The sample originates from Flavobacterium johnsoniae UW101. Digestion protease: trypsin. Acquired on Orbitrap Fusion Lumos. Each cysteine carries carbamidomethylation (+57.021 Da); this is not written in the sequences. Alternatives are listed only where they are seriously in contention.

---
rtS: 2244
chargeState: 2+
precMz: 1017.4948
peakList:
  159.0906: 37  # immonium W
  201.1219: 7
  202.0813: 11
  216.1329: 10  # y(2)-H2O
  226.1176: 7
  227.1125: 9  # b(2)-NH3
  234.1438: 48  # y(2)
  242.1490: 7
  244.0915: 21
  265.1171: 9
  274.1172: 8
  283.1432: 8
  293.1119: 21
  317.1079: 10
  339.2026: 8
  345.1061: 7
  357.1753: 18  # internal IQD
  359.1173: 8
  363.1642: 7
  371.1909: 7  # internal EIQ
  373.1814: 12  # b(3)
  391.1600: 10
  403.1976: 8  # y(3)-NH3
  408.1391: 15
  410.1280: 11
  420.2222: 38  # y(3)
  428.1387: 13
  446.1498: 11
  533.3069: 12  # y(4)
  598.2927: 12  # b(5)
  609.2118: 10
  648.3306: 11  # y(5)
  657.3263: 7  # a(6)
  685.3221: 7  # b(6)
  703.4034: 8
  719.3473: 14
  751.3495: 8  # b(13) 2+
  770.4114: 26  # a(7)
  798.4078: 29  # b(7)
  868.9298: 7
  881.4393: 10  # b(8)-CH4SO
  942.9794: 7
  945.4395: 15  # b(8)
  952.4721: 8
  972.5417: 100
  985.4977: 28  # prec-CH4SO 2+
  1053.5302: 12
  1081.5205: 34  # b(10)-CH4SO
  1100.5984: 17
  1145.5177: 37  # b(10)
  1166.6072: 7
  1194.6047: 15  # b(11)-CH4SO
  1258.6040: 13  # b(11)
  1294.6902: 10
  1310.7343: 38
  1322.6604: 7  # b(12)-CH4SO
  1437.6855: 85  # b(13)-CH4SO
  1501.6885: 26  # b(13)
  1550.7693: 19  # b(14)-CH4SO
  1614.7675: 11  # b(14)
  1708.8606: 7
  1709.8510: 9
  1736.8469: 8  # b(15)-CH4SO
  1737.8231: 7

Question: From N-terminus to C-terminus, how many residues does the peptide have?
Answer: Number of residues: 17.

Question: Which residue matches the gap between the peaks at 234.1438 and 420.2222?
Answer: Spacing 186.0784 -> tryptophan (W), residue mass 186.0793.

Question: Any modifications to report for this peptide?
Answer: Yes, namely oxidation on M8.

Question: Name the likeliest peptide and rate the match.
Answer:
- SREPQSIM[Oxidation]AEIQDLWSK - confident

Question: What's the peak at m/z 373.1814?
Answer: m/z 373.1814 = b(3); the first 3 residues (SRE), charge 1+.